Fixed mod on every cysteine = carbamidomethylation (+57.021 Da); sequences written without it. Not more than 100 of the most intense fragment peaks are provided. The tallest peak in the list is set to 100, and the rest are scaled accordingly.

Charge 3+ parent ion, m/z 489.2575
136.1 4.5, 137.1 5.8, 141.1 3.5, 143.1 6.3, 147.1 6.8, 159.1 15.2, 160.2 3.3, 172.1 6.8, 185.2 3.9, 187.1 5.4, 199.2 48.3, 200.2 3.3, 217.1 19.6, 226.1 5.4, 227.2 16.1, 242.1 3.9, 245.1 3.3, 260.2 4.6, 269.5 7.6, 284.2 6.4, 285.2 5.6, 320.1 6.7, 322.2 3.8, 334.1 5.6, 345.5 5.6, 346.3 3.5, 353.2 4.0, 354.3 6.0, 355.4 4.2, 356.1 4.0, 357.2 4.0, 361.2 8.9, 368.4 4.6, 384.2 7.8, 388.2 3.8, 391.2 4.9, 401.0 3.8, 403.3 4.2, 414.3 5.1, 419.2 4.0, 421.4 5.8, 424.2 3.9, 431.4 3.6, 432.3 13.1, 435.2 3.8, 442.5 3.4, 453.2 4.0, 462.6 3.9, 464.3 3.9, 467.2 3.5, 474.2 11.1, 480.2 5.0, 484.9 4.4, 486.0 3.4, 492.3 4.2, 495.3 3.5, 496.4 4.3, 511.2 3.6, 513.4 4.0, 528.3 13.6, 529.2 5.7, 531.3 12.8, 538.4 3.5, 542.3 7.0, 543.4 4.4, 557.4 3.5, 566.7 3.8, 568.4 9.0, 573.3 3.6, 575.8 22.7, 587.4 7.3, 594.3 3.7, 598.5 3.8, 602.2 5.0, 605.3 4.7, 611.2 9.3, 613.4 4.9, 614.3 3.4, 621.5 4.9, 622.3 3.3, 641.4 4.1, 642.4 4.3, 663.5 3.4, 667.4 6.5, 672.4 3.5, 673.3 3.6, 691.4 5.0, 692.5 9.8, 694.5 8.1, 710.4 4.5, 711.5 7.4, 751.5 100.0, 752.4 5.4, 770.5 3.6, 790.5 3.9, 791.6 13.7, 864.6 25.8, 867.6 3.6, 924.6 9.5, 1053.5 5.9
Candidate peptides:
#1 MIAPEGSLVFHEK(+8.01) [99%]
Modified residues: a heavy SILAC label on K13 | Theoretical neutral mass: 1464.7526 Da | Precursor error: -1.3 ppm | Bond coverage: 9 of 12 | Protein's organism: Homo sapiens
Peaks accounted for: 217.1 is a2; 227.2 is b2-18; 245.1 is b2; 284.2 is y2; 421.4 is y3; 542.3 is b5; 568.4 is y4; 575.8 is y10^2; 611.2 is y11^2; 667.4 is y5; 867.6 is y7; 924.6 is y8; 1053.5 is y9

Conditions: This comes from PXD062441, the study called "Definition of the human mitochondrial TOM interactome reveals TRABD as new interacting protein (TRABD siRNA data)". Sample from Homo sapiens. For digestion, trypsin was used. Instrument: Orbitrap Ascend, HCD. Expect fragment mass errors of up to 0.5 m/z.